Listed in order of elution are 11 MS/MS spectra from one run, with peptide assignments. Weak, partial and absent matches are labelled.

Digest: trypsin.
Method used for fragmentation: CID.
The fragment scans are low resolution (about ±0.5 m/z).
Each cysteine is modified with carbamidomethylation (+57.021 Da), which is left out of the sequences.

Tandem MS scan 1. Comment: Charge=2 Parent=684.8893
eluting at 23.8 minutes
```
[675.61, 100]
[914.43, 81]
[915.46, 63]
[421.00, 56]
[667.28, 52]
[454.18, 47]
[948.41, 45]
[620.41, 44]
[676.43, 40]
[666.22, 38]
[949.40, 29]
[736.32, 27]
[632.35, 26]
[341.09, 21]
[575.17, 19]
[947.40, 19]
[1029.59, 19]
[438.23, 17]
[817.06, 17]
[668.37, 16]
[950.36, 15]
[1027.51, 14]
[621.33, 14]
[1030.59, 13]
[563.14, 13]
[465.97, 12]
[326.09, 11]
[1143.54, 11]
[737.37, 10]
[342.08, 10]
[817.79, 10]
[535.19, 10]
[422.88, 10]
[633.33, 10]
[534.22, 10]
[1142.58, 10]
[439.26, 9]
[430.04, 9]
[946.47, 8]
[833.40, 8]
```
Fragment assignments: prec-H2O(2+) (675.61), y9 (914.43), b4 (454.18), y12(2+) (620.41), b7 (736.32), y6 (632.35), y3 (341.09), y10 (1029.59), y4 (438.23), b10 (1027.51), y10 isotope (1030.59), b7 isotope (737.37), y5 (535.19), y6 isotope (633.33), b5-NH3 (534.22), y11 (1142.58), b8 (833.40)
First choice: KPIDPNAPPPPPK as its M+1 isotope
Estimated probability: 0.99
Molecular formula: C64H102N16O17
Matched intensity: 47%
Bonds covered: 8 of 12
Residues whose order the peaks leave open: P5-A7, P11-K13

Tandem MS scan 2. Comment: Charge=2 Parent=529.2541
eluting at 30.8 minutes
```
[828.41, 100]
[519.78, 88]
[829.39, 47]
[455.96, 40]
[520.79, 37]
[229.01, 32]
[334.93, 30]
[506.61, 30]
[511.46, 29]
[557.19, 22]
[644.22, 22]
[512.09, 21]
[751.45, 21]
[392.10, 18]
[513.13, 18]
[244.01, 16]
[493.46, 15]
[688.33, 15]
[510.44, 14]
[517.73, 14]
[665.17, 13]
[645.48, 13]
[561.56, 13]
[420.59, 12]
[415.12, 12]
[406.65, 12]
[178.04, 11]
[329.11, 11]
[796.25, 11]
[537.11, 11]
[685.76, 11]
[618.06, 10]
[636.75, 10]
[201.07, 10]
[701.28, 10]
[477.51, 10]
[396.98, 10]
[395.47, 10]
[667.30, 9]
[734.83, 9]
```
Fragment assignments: y6 (828.41), prec-H2O(2+) (519.78), y6 isotope (829.39), b2 (229.01), b3 (392.10), y2-H2O (244.01), y5 (665.17), y4 (537.11), a2 (201.07), b5 (667.30)
First choice: VEYQFQDK as its M+1 isotope
Estimated probability: 0.95
Molecular formula: C48H69N11O16
Matched intensity: 41%
Bonds covered: 4 of 7
Residues whose order the peaks leave open: V1-E2, Q6-K8

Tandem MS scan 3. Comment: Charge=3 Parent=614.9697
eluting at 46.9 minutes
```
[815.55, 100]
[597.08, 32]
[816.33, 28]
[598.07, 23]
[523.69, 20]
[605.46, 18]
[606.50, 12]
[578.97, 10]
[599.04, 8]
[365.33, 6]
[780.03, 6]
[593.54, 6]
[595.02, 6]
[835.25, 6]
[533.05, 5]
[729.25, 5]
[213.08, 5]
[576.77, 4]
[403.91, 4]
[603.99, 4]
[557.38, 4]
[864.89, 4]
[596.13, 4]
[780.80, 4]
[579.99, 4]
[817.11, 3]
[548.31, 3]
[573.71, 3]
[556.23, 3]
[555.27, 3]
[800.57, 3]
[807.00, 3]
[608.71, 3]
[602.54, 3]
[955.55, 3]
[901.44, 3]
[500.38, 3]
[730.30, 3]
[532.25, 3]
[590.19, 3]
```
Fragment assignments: y15(2+) (815.55), b11-H2O(2+) (597.08), b11(2+) (605.46), y7(2+) (365.33), y14(2+) (780.03), y7 (729.25), b2 (213.08), y16(2+) (864.89), y9 (901.44), y7 isotope (730.30)
First choice: LVAYDHLEGDPGLEEGK as its M+1 isotope
Estimated probability: 0.90
Molecular formula: C81H124N20O29
Matched intensity: 49%
Bonds covered: 6 of 16
Residues whose order the peaks leave open: Y4-E8, G9-D10, G12-K17

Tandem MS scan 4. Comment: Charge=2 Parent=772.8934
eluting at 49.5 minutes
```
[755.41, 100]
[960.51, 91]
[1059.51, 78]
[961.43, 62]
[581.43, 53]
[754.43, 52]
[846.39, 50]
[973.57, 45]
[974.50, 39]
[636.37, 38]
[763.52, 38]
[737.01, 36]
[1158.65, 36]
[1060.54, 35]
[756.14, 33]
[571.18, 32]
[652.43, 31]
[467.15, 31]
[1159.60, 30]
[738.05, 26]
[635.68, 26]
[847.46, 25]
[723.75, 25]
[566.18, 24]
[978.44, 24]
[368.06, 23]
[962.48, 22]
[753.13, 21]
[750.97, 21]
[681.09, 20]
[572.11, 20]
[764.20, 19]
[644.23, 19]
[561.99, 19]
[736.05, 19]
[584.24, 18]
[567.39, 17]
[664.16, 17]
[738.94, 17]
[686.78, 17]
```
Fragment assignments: y9 (960.51), y10 (1059.51), y9 isotope (961.43), y8 (846.39), prec-H2O(2+) (763.52), y11 (1158.65), y10 isotope (1060.54), b5-H2O (467.15), y11 isotope (1159.60), y8 isotope (847.46), b6-H2O (566.18), b4-H2O (368.06), prec-NH3(2+) (764.20), y12(2+) (644.23), b6 (584.24)
First choice: EAGQVVNPALEAMSK as its M+1 isotope
Estimated probability: 0.90
Molecular formula: C65H110N18O23S
Matched intensity: 43%
Bonds covered: 5 of 14
Residues whose order the peaks leave open: E1-G3, P8-K15

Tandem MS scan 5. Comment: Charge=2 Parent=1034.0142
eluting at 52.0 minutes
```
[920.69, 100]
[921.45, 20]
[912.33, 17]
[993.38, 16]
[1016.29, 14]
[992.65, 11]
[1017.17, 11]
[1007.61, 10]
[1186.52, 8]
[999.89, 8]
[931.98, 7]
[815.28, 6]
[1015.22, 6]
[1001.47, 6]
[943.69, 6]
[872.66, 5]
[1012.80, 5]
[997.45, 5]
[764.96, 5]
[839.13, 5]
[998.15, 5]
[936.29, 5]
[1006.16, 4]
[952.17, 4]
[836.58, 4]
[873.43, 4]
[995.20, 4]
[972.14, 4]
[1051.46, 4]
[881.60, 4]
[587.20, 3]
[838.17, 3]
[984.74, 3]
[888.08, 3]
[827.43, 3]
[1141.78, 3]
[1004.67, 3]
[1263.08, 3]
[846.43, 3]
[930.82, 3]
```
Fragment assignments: y17(2+) (920.69), y8 (943.69), y7 (872.66), b9 (881.60)
First choice: ILPNGTGEVNQAGIDYYNK as its M+1 isotope
Estimated probability: 0.75
Competing matches: other 0.25

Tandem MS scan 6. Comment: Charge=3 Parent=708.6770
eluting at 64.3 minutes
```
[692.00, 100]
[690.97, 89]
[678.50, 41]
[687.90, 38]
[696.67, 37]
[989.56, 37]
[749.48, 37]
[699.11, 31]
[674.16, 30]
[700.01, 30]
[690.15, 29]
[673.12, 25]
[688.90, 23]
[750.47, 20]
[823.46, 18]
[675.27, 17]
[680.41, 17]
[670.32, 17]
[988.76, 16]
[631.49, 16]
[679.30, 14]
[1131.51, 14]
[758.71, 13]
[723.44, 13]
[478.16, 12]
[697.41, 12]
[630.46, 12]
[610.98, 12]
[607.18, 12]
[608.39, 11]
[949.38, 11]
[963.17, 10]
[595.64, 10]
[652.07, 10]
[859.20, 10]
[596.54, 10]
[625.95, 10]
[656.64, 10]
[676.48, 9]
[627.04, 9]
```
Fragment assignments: y6 (678.50), b12(2+) (687.90), y7 (749.48), y7 isotope (750.47), b15(2+) (823.46), b11(2+) (631.49), y6 isotope (679.30), b13(2+) (723.44), y4 (478.16), b5 (630.46), y9 (949.38), b16(2+) (859.20)
First choice: NKEEESSELQSLAAEALM[+15.9949]K as its M+1 isotope
Estimated probability: 0.99
Molecular formula: C87H147N23O36S
Matched intensity: 27%
Bonds covered: 7 of 18
Residues whose order the peaks leave open: N1-E5, S6-Q10, A14-E15, L17-K19

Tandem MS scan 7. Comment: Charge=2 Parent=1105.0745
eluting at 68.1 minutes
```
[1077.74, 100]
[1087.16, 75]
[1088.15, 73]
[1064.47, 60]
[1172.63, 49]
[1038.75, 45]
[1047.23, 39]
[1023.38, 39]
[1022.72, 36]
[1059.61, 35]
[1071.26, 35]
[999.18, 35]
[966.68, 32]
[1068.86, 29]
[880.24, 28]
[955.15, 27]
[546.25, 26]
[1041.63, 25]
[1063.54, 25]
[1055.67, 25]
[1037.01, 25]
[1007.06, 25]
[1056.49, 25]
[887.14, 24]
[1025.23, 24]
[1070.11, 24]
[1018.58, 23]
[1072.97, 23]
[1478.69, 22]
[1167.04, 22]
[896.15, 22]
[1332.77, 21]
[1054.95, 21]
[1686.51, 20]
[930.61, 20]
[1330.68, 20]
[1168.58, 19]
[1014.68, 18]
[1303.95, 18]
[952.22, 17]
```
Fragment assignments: y11 (1172.63), y19(2+) (966.68), y5 (546.25), b10-H2O (1018.58), y13 (1330.68)
First choice: FENTSDALSAATLLIDSKPSK as its M+1 isotope
Estimated probability: 0.65
Competing matches: other 0.35

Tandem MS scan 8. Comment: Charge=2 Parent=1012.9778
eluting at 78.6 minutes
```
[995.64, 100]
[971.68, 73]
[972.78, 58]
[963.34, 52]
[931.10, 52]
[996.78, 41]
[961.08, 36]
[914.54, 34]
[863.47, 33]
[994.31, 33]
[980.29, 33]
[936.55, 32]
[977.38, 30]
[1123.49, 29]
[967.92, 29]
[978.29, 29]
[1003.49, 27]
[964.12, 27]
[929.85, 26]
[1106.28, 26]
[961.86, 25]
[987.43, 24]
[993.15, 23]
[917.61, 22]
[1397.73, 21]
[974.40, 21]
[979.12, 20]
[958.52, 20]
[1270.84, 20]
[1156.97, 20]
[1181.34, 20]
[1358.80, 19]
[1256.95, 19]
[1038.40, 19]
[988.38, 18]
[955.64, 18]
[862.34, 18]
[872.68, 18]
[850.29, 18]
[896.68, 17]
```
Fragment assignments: y9 (977.38), prec-H2O(2+) (1003.49), b12 (1358.80), y8 (862.34)
First choice: ENGIEVLYEDPVEAFDGK as its M+1 isotope
Estimated probability: 0.55
Competing matches: other 0.45

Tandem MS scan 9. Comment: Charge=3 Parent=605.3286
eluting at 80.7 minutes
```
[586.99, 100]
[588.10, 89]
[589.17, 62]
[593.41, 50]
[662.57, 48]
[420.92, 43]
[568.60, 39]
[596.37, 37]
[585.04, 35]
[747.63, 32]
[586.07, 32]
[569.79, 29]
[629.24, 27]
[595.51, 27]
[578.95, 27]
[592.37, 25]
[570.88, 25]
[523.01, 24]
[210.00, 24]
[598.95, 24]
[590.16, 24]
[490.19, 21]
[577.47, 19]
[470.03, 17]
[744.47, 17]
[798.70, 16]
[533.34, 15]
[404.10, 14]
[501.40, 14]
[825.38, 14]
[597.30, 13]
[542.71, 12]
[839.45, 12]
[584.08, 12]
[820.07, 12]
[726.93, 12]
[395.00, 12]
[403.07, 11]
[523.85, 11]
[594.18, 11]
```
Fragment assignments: b13(2+) (662.57), b11-H2O(2+) (568.60), y7 (747.63), b6 (595.51), y4 (490.19), b11(2+) or b6-H2O (577.47), b9(2+) (470.03), b8 (825.38), b16(2+) (820.07), y3 (403.07)
First choice: VPAEVVTEIQSAVSDLR as its M+1 isotope
Estimated probability: 0.90
Molecular formula: C78H133N21O28
Matched intensity: 22%
Bonds covered: 7 of 16
Residues whose order the peaks leave open: V1-V6, T7-E8, S11-V13, D15-L16

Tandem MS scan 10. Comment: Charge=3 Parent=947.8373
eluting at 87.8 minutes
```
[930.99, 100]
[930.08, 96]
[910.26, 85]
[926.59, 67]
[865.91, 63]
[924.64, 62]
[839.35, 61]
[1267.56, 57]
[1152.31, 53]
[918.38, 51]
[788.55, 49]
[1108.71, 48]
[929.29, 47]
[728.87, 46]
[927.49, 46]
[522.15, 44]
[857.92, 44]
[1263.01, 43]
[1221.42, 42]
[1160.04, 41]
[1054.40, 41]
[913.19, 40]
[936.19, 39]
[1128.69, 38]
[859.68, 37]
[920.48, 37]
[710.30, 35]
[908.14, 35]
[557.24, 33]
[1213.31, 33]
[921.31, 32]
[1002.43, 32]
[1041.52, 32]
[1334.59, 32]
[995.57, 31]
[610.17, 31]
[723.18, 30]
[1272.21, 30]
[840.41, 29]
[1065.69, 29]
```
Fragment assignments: y10 (926.59), b15(2+) (728.87), y10 isotope (927.49), b27(2+) (1263.01), y26(2+) (1221.42), y12 (1128.69), b26(2+) (1213.31), y11 (1041.52)
First choice: WAAAPGPAPDVPILVADASDPASLAAVAAR as its M+1 isotope
Estimated probability: 0.60
Competing matches: other 0.40

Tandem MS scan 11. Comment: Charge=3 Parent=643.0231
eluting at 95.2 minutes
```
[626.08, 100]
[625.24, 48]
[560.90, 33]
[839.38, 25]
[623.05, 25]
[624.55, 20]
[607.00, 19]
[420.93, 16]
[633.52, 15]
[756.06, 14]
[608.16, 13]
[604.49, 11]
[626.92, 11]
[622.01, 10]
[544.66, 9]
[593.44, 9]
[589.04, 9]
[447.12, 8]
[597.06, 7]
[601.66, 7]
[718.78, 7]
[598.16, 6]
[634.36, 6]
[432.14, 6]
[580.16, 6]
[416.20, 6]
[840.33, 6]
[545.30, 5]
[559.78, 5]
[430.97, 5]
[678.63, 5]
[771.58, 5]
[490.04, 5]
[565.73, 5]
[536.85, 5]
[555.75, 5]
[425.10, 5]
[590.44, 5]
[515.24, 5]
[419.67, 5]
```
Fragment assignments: b13(2+) (756.06), b9(2+) (544.66), b10(2+) (593.44), y3 (416.20), y4 (515.24)
First choice: DMLMLENQLPLLVLQR as its M+1 isotope
Estimated probability: 0.65
Competing matches: other 0.35